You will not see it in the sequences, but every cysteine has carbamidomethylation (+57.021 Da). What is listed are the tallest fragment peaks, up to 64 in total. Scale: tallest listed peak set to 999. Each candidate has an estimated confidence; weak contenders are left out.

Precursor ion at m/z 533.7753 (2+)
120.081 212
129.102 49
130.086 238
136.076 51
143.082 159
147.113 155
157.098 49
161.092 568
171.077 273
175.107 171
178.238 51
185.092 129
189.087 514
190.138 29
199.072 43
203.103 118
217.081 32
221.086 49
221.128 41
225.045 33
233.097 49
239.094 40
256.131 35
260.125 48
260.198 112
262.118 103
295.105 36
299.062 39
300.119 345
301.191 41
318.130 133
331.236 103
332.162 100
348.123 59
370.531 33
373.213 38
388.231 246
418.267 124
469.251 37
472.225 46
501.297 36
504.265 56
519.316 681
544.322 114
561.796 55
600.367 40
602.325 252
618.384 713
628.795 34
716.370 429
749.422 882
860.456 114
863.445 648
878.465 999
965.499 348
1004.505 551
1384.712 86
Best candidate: TSEMVTSAIK [0.99]
Mods: none; Chemical formula: C44H79N11O17S; Calculated monoisotopic mass: 1065.5376 Da; Error: -1.5 ppm; Backbone bonds with an ion: 9 of 9; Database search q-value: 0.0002; Protein match: Histone H1C-like (LOC113507344, A0A7E5X0Q8); Observed mass: 1065.536 Da; Order taken from the database: none
Fragment assignments: 129.10 (y1-H2O) | 130.09 (y1-NH3) | 147.11 (y1) | 161.09 (a2) | 171.08 (b2-H2O) | 189.09 (b2) | 199.07 (internal-SE-H2O) | 217.08 (internal-SE) | 260.13 (internal-TSA) | 260.20 (y2) | 300.12 (b3-H2O) | 318.13 (b3) | 331.24 (y3) | 332.16 (internal-MVT) | 348.12 (internal-SEM) | 418.27 (y4) | 519.32 (y5) | 600.37 (y6-H2O) | 618.38 (y6) | 749.42 (y7) | 860.46 (y8-H2O) | 878.47 (y8) | 965.50 (y9)

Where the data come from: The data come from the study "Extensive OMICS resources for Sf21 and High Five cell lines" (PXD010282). The study's record names Spodoptera frugiperda and Trichoplusia ni. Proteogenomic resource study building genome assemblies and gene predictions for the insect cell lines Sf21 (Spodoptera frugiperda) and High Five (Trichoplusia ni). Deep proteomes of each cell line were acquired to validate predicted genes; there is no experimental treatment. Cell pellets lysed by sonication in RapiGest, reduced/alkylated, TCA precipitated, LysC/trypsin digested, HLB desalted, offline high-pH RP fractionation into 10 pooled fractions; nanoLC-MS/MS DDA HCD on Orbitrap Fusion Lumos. Recorded for this sample: strain: High Five; material: cells; extract: tryptic peptides, high pH reversed-phase prefractionated; method: MaxQuant Andromeda peak list, HCD FTMS. Digestion was done with trypsin. Charge deconvolution was applied to those fragments whose charge was readable.